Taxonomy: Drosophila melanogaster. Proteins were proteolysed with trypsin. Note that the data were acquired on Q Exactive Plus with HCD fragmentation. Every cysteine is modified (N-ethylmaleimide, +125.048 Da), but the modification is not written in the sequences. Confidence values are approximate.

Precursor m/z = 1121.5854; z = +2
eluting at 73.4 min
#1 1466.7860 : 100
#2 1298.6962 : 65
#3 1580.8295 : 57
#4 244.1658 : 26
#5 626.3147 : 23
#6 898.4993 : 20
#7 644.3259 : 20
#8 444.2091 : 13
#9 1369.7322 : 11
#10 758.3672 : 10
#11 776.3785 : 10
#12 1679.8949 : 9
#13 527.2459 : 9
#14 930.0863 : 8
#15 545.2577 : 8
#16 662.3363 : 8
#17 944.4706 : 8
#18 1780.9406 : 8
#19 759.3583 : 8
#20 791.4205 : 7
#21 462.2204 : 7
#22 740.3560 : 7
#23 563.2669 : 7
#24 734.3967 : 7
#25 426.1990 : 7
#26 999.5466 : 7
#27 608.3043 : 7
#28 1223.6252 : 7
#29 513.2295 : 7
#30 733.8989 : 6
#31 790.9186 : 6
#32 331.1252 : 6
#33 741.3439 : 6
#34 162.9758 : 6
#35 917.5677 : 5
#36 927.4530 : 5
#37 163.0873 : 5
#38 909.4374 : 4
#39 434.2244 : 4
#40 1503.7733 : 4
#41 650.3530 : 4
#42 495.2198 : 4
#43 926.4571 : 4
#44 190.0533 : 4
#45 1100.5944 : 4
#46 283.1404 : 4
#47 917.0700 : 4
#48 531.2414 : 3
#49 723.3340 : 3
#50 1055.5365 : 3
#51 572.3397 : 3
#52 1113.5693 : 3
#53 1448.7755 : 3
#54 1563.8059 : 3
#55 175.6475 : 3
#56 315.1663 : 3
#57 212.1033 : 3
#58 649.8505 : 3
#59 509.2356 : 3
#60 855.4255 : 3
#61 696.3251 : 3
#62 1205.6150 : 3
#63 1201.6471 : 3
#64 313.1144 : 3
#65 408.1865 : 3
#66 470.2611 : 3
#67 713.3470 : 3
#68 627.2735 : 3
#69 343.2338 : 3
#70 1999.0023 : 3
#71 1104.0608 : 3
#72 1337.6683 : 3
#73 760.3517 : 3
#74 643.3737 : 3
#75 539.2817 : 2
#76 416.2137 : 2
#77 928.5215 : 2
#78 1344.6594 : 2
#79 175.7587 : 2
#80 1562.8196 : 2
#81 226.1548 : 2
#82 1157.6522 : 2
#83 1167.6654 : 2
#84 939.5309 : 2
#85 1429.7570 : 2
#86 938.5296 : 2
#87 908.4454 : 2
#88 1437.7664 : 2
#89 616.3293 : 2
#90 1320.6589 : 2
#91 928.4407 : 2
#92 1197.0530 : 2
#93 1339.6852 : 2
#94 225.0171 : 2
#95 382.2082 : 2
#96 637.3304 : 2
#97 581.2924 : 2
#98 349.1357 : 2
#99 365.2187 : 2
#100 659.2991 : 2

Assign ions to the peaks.
244.17 -> y(2), 343.23 -> y(3), 572.34 -> y(5), 643.37 -> y(6), 898.50 -> y(9), 999.55 -> y(10), 1100.59 -> y(11), 1201.65 -> y(12), 1298.70 -> y(13), 649.85 -> y(13)^2, 1369.73 -> y(14), 1466.79 -> y(15), 733.90 -> y(15)^2, 1580.83 -> y(16), 790.92 -> y(16)^2, 1679.89 -> y(17), 1780.94 -> y(18), 349.14 -> b(4), 462.22 -> b(5), 563.27 -> b(6), 662.34 -> b(7), 776.38 -> b(8), 944.47 -> b(10), 1344.66 -> b(14), 1999.00 -> b(21), 226.15 -> y(2)-H2O, 1448.78 -> y(15)-H2O, 1562.82 -> y(16)-H2O, 1563.81 -> y(16)-NH3, 331.13 -> b(4)-H2O, 444.21 -> b(5)-H2O, 545.26 -> b(6)-H2O, 644.33 -> b(7)-H2O, 758.37 -> b(8)-H2O, 759.36 -> b(8)-NH3, 855.43 -> b(9)-H2O, 926.46 -> b(10)-H2O, 434.22 -> a(5), 212.10 -> int NP, 283.14 -> int NPA, 315.17 -> int TVN, 382.21 -> int VNPA, 650.35 -> y(13)^2 isotope, 734.40 -> y(15)^2 isotope, 791.42 -> y(16)^2 isotope

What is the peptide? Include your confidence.
SSSSITVNPAPTTTPSAAQTVPK [high]

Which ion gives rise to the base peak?
That's y(15) at m/z 1466.7860, in other words the last 15 residues (PAPTTTPSAAQTVPK), charge 1+.

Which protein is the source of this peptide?
NAD(+) kinase (Nadk1a, A1Z9F0), residues 3 to 25.

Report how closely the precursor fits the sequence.
Error in ppm: +3.3 (calculated m/z 1121.5817).

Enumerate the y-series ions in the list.
y2, y3, y5, y6, y9, y10, y11, y12, y13, y14, y15, y16, y17 and y18.